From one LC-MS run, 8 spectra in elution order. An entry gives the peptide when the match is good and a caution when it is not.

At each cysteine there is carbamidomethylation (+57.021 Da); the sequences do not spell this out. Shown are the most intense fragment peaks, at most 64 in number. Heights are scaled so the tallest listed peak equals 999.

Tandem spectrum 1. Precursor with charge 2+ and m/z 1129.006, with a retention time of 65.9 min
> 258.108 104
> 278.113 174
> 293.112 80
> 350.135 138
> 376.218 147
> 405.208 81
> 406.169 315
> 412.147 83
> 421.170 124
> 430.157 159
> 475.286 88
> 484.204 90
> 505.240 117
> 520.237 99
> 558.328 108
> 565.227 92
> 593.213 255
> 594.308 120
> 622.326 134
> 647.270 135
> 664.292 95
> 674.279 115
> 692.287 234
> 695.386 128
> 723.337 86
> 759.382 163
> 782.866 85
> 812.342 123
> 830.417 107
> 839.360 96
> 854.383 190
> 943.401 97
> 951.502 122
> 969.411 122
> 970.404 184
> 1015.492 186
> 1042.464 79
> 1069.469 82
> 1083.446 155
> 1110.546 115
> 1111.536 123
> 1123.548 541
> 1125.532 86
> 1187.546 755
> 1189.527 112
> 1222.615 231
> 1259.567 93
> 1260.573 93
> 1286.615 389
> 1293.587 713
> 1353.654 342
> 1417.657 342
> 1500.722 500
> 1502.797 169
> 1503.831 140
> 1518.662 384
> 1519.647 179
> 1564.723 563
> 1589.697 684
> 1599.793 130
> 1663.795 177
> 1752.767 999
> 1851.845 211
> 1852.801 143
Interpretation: GDAGEYVFMVGDNAAHM[+15.9949]VGTAK via the M+1 peak
P(correct): 99%
Formula: C96H146N26O33S2
Matched intensity: 54%
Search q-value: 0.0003
What each peak is:
- 258.108: internal AGE
- 350.135: internal GEY
- 376.218: y4
- 412.147: b5-H2O
- 421.170: internal AGEY
- 430.157: b5
- 475.286: y5
- 558.328: y6-CH4SO
- 565.227: a6
- 593.213: b6
- 622.326: y6
- 664.292: a7
- 674.279: b7-H2O
- 692.287: b7
- 695.386: y7-CH4SO
- 759.382: y7
- 782.866: y15 2+
- 830.417: y8
- 839.360: b8
- 951.502: y10-CH4SO
- 969.411: b19 2+
- 970.404: b9
- 1015.492: y10
- 1069.469: b10
- 1123.548: y12-CH4SO
- 1187.546: y12
- 1222.615: y13-CH4SO
- 1286.615: y13
- 1353.654: y14-CH4SO
- 1417.657: y14
- 1500.722: y15-CH4SO
- 1564.723: y15
- 1599.793: y16-CH4SO
- 1663.795: y16

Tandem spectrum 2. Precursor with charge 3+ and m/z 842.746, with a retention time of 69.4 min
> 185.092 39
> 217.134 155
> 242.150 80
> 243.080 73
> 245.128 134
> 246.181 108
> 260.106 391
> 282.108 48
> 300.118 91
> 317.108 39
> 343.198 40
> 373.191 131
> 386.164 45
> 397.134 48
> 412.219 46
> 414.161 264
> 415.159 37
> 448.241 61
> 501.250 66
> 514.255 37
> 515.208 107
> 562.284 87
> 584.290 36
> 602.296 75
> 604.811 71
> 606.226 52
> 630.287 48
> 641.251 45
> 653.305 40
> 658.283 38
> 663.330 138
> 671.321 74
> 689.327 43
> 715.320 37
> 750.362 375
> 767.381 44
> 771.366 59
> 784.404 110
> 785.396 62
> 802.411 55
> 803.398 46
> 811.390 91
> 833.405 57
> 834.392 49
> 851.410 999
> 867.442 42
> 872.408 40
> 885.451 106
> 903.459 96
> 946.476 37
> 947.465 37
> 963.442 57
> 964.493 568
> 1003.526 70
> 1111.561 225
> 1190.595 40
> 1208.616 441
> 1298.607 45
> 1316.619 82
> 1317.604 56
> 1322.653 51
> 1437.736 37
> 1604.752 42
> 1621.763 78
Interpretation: MQIQTSITPSDNPFITSTNSDVK via the M+2 peak
P(correct): 99%
Formula: C107H174N28O40S
Matched intensity: 84%
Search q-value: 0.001
What each peak is:
- 185.092: internal PS
- 217.134: internal PF-CO
- 242.150: internal QI
- 243.080: b2-NH3
- 245.128: internal PF
- 246.181: y2
- 260.106: b2
- 282.108: internal PSD-H2O
- 300.118: internal PSD
- 317.108: internal SDN
- 343.198: y3-H2O
- 373.191: b3
- 414.161: internal PSDN
- 448.241: y4
- 501.250: b4
- 562.284: y5
- 584.290: b5-H2O
- 602.296: b5
- 604.811: y11 2+
- 658.283: internal PSDNPF
- 663.330: y6
- 671.321: b6-H2O
- 689.327: b6
- 750.362: y7
- 784.404: b7-H2O
- 802.411: b7
- 811.390: y15 2+
- 833.405: y8-H2O
- 851.410: y8
- 885.451: b8-H2O
- 903.459: b8
- 946.476: y9-H2O
- 947.465: y9-NH3
- 964.493: y9
- 1111.561: y10
- 1190.595: y11-H2O
- 1208.616: y11
- 1298.607: b12-H2O
- 1316.619: b12
- 1322.653: y12
- 1604.752: y15-NH3
- 1621.763: y15

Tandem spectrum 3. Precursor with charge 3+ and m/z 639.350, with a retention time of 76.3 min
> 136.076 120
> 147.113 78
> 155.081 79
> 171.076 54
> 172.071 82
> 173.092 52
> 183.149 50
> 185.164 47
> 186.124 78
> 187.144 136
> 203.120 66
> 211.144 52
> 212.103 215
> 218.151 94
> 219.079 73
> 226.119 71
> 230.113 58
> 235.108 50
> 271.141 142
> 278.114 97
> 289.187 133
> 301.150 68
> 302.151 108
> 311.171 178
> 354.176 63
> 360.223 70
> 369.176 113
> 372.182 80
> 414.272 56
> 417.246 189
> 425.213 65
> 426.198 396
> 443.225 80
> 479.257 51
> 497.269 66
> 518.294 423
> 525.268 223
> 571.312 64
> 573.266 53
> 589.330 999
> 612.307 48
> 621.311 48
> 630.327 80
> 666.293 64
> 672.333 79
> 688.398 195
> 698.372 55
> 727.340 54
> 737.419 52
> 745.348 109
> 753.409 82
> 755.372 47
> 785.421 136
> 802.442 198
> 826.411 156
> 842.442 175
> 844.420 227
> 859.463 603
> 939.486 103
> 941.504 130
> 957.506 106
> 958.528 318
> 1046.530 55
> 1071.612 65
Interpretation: ATFPNVDVIVGNVATGAAAK via the M+1 peak
P(correct): 99%
Formula: C85H139N23O27
Matched intensity: 75%
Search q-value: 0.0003
What each peak is:
- 147.113: y1
- 155.081: b2-H2O
- 172.071: internal GN
- 173.092: b2
- 212.103: internal PN
- 218.151: y2
- 230.113: internal ATG
- 271.141: internal VGN
- 289.187: y3
- 301.150: internal ATGA
- 302.151: b3-H2O
- 311.171: internal PNV
- 360.223: y4
- 417.246: y5
- 426.198: internal PNVD
- 518.294: y6
- 525.268: internal PNVDV
- 589.330: y7
- 630.327: b6
- 688.398: y8
- 727.340: b7-H2O
- 745.348: b7
- 785.421: y9-NH3
- 802.442: y9
- 826.411: b8-H2O
- 842.442: y10-NH3
- 844.420: b8
- 859.463: y10
- 939.486: b9-H2O
- 941.504: y11-NH3
- 957.506: b9
- 958.528: y11
- 1071.612: y12

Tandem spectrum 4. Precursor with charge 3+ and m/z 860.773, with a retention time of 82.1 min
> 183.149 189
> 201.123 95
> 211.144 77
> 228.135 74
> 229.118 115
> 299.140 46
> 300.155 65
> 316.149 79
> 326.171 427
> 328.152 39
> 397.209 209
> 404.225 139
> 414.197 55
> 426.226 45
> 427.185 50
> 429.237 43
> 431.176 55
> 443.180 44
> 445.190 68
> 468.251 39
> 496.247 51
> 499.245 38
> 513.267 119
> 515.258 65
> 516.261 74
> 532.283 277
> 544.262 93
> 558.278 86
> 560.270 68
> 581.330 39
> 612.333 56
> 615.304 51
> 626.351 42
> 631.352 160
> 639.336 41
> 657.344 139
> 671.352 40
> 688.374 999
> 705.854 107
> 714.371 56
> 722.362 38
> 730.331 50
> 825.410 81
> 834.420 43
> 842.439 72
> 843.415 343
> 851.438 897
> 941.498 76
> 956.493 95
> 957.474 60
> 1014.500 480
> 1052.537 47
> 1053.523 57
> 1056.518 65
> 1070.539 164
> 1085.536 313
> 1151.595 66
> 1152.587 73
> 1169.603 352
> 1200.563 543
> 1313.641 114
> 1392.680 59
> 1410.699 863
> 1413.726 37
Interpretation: VESDLLGELNVPIDAYYGVQTQR via the M+1 peak
P(correct): 99%
Formula: C114H179N29O39
Matched intensity: 86%
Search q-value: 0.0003
What each peak is:
- 183.149: internal PI-CO
- 201.123: a2
- 211.144: internal PI
- 228.135: internal LN
- 229.118: b2
- 300.155: internal LGE
- 316.149: b3
- 326.171: internal PID
- 397.209: internal PIDA
- 404.225: y3
- 414.197: internal GELN
- 426.226: y7 2+
- 429.237: internal SDLL
- 431.176: b4
- 445.190: internal ESDL
- 499.245: y8-NH3 2+
- 515.258: y4-NH3
- 516.261: y4-NH3 M+1
- 532.283: y4
- 544.262: b5
- 560.270: internal PIDAY
- 631.352: y5
- 639.336: b6-H2O
- 657.344: b6
- 671.352: y6-NH3
- 688.374: y6
- 705.854: y12 2+
- 714.371: b7
- 843.415: b8
- 851.438: y7
- 956.493: b9
- 1014.500: y8
- 1070.539: b10
- 1085.536: y9
- 1151.595: b11-H2O
- 1152.587: b11-NH3
- 1169.603: b11
- 1200.563: y10
- 1313.641: y11
- 1392.680: y12-H2O
- 1410.699: y12

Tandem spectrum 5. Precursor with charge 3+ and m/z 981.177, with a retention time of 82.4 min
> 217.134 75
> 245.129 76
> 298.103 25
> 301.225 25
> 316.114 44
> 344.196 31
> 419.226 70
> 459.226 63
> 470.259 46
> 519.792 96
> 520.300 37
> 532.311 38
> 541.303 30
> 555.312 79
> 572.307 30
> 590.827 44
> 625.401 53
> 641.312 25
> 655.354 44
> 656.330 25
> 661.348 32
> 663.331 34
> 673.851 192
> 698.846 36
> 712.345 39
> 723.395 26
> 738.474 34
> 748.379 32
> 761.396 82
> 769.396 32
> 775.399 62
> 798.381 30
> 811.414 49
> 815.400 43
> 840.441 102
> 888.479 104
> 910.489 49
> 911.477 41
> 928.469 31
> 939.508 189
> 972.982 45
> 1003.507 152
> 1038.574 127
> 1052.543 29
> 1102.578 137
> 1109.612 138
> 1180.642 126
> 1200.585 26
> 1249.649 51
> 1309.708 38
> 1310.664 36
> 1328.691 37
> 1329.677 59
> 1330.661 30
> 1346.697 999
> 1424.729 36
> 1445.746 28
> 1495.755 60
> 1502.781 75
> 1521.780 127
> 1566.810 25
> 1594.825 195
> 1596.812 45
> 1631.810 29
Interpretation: KPQTGWAAVVAAEEGVPFVDLNEISGQK via the M+1 peak
P(correct): 99%
Formula: C132H206N34O42
Matched intensity: 79%
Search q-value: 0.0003
What each peak is:
- 217.134: internal PF-CO
- 245.129: internal PF
- 298.103: internal EEG-H2O
- 316.114: internal EEG
- 344.196: internal VPF
- 419.226: y4
- 459.226: internal PFVD
- 470.259: b9 2+
- 519.792: b10 2+
- 532.311: y5
- 555.312: b11 2+
- 572.307: internal PFVDL
- 590.827: b12 2+
- 655.354: b13 2+
- 661.348: y6
- 673.851: y12 2+
- 723.395: y13 2+
- 748.379: b15 2+
- 769.396: b7
- 775.399: y7
- 840.441: b8
- 888.479: y8
- 911.477: b18-NH3 2+
- 939.508: b9
- 1003.507: y9
- 1038.574: b10
- 1102.578: y10
- 1109.612: b11
- 1180.642: b12
- 1249.649: y11
- 1309.708: b13
- 1328.691: y12-H2O
- 1329.677: y12-NH3
- 1346.697: y12
- 1445.746: y13
- 1495.755: b15
- 1502.781: y14
- 1594.825: b16
- 1631.810: y15

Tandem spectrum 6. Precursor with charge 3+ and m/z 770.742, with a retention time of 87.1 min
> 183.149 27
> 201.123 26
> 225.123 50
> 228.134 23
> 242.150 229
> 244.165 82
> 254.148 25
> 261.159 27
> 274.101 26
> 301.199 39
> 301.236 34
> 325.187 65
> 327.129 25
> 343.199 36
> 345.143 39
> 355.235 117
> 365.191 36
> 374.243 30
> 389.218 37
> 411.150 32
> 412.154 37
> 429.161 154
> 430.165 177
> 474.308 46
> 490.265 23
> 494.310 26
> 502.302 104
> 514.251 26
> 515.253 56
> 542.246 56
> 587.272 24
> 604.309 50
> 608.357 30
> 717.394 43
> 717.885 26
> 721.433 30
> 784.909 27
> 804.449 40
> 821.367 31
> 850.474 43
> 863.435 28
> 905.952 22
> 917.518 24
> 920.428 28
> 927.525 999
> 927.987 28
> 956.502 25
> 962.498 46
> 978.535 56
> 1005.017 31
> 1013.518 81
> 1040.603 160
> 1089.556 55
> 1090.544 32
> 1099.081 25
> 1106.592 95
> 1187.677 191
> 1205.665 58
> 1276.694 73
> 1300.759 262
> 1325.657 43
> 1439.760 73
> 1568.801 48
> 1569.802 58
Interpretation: LGIN[+0.9840]GTAIEYAVQQEINHLPK via the M+1 peak
P(correct): 90%
Formula: C103H165N27O33
Matched intensity: 22%
What each peak is:
- 244.165: y2
- 274.101: internal N[+0.9840]GT
- 343.199: internal GTAI
- 345.143: internal N[+0.9840]GTA
- 365.191: internal INH
- 494.310: y4
- 608.357: y5
- 721.433: y6
- 784.909: y13 2+
- 850.474: y7
- 978.535: y8
- 1005.017: y18-NH3 2+
- 1013.518: y18 2+
- 1089.556: y9-NH3
- 1106.592: y9
- 1205.665: y10
- 1276.694: y11
- 1439.760: y12
- 1568.801: y13
- 1569.802: y13 M+1

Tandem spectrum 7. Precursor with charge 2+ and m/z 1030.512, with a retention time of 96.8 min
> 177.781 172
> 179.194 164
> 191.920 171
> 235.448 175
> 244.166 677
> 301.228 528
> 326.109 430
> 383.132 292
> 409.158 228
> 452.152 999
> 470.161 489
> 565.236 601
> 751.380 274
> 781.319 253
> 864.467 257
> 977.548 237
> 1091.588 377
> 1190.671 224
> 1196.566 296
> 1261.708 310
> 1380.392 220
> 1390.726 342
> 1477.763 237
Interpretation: N[-17.0265]NGGGSLSEAVNIINM[+15.9949]FVPK
P(correct): 35%
Not ruled out: NN[-17.0265]GGGSLSEAVNIINM[+15.9949]FVPK - 35%; another sequence or form - 30%
What each peak is for the leading candidate:
- 244.166: y2
- 326.109: b4
- 383.132: b5
- 452.152: b6-H2O
- 470.161: b6
- 565.236: b7-H2O
- 751.380: y6
- 781.319: b9-H2O
- 864.467: y7
- 977.548: y8
- 1091.588: y9
- 1190.671: y10
- 1196.566: b13
- 1261.708: y11
- 1390.726: y12
- 1477.763: y13

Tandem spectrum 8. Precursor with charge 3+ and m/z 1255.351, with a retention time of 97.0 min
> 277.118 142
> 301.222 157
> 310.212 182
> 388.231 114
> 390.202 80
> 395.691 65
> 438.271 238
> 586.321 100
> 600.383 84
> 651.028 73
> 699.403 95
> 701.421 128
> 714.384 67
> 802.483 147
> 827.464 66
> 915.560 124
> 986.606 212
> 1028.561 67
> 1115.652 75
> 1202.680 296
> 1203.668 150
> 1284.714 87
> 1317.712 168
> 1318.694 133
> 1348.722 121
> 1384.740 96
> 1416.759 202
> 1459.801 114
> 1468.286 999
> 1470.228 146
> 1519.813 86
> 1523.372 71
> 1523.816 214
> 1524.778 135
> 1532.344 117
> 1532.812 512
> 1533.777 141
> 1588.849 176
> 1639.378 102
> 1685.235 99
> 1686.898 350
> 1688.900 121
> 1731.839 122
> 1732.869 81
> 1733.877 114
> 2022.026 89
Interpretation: EFLPVLQPAAESGRPLLVIAEDVDSEALTTLVVNR via the M+2 peak
P(correct): 90%
Formula: C168H277N43O54
Matched intensity: 66%
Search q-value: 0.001
What each peak is:
- 277.118: b2
- 310.212: internal LPV
- 388.231: y3
- 390.202: b3
- 438.271: internal PVLQ
- 586.321: b5
- 600.383: y5
- 699.403: b6
- 701.421: y6
- 802.483: y7
- 827.464: b7
- 915.560: y8
- 986.606: y9
- 1115.652: y10
- 1202.680: y11
- 1203.668: y22-NH3 2+
- 1317.712: y12
- 1348.722: y25 2+
- 1416.759: y13
- 1459.801: y28-NH3 2+
- 1468.286: y28 2+
- 1523.816: y29-NH3 2+
- 1532.344: y29 2+
- 1588.849: y30 2+
- 1686.898: y32 2+
- 1688.900: b16-NH3

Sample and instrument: The sample is from Segatella baroniae B14. Prevotella bryantii B14 was grown anaerobically with or without monensin (ethanol vehicle control) and sampled over 72 h for label-free proteomics. The design compares monensin-treated and control cultures across time points, with triplicate cultures. Experimental condition: strain: B14; material: cells; medium: M2-B. Protease for the digest: trypsin. Instrument used: Q Exactive HF. Fragmentation used: HCD.